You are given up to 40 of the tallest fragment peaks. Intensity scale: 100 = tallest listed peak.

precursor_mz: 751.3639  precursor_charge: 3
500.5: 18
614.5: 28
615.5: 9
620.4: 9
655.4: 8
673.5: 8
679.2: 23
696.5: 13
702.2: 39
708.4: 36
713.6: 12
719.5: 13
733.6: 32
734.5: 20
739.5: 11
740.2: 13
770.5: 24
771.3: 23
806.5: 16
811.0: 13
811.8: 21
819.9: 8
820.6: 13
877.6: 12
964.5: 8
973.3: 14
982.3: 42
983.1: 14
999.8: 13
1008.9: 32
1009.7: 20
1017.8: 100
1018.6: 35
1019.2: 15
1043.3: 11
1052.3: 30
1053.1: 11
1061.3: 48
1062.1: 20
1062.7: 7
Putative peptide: SVLTSSGSSPSSSSSNSVNPIASL
Match confidence: uncertain, 60%
Observed mass: 2251.070 Da
Peak labels:
ion	m/z
y5	500.5
y6	614.5
y7	713.6
b8	719.5
b9	806.5
b17++	770.5
b18++	819.9
b21++	982.3
b22++	1017.8
b23++	1061.3
y7-NH3	696.5
b21-H2O++	973.3
b22-H2O++	1008.9
b23-H2O++	1052.3
y6 isotope	615.5

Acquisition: This one is from Homo sapiens. Sample conditions: strain: MCF-10A; material: cells, GFP-CELF1 immunoprecipitate gel band; genotype: overexpression of GFP-tagged wild-type CELF1; extract: chymotrypsin digest. Enzyme used for proteolysis: chymotrypsin. Run on Orbitrap Fusion Lumos, fragmented with CID. Low-resolution MS/MS; allow 0.5 m/z on fragment masses.